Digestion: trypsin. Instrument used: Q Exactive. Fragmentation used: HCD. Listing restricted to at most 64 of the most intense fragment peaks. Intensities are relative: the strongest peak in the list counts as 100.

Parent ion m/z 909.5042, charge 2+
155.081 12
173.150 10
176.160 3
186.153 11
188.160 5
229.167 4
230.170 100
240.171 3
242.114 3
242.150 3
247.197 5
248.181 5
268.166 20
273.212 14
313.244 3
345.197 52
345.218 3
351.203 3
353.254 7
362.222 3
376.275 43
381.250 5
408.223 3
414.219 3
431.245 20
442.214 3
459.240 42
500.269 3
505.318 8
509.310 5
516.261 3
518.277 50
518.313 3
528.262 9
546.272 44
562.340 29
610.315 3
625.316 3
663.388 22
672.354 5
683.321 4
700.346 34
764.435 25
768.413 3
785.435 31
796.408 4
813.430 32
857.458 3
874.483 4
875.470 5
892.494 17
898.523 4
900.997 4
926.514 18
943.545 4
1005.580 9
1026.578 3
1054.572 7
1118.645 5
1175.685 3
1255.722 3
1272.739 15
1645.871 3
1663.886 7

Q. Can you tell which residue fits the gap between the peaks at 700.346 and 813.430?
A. Observed difference: 113.084. Matching residue: leucine or isoleucine (L/I). Residue mass: 113.084.

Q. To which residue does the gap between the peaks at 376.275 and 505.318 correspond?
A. Gap 129.043: glutamate (E), residue mass 129.043.

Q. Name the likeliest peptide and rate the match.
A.
- (+229.16)-DNSPGLLQTTGEK(+229.16), probability 0.99

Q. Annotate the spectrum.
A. 155.081: internal PG, 230.170: whole tag, 242.114: internal SPG, 242.150: internal LQ, 268.166: internal PGL, 345.197: b1, 376.275: y1, 381.250: internal PGLL, 431.245: a2, 442.214: b2-NH3, 459.240: b2, 505.318: y2, 509.310: internal PGLLQ, 518.277: a3, 528.262: b3-H2O, 546.272: b3, 562.340: y3, 625.316: b4-H2O, 663.388: y4, 672.354: a5, 683.321: b5-NH3, 700.346: b5, 764.435: y5, 785.435: a6, 796.408: b6-NH3, 813.430: b6, 874.483: y6-H2O, 875.470: y6-NH3, 892.494: y6, 898.523: a7, 900.997: p-NH3^2, 926.514: b7, 1005.580: y7, 1026.578: a8, 1054.572: b8, 1175.685: y9, 1272.739: y10

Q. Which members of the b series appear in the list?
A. b1, b2, b3, b5, b6, b7 and b8.

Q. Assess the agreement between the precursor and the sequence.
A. The error is +0.1 ppm, given a calculated m/z of 909.5041.

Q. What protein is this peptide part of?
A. Uncharacterized protein (KIW84_077064, A0A9D4W108, Pisum sativum), residues 99 to 111; number of other genes with the same peptide: 1.

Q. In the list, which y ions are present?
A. y1, y2, y3, y4, y5, y6, y7, y9 and y10.